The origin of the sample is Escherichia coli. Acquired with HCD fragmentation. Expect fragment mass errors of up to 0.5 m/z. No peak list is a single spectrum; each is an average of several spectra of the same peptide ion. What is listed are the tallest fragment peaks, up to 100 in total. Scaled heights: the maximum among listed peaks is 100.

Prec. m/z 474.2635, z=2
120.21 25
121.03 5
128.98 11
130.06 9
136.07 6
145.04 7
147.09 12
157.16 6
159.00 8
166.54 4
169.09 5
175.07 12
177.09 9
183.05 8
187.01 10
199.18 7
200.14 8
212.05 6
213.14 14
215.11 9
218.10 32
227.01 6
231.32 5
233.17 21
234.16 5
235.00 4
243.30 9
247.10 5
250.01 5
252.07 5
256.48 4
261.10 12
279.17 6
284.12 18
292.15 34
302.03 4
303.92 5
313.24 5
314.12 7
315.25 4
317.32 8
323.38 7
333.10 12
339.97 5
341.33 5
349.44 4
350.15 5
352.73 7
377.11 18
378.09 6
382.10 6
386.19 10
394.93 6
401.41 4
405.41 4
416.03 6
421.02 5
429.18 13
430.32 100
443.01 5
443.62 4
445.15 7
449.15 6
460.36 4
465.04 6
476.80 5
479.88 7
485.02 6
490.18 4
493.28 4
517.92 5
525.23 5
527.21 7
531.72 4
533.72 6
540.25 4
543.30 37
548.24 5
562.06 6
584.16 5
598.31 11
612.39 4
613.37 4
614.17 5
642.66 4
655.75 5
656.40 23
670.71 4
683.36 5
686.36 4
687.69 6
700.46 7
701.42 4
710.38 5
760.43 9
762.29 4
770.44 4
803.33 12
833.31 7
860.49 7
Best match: SGFLIPN(+0.98)AK
Match probability: 99%
Share of listed intensity explained: 35%; Bonds covered: 8 of 8; Protein match: LPS-assembly protein LptD (lptD, P31554); Location: 226-234; Organism: Escherichia coli
Fragment matches: 430.32 [y4]; 543.30 [y5]; 292.15 [b3]; 218.10 [y2]; 120.21 [F immonium]; 656.40 [y6]; 333.10 [y3]; 147.09 [y1]; 803.33 [y7]; 200.14 [y2-H2O]; 145.04 [b2]; 860.49 [y8]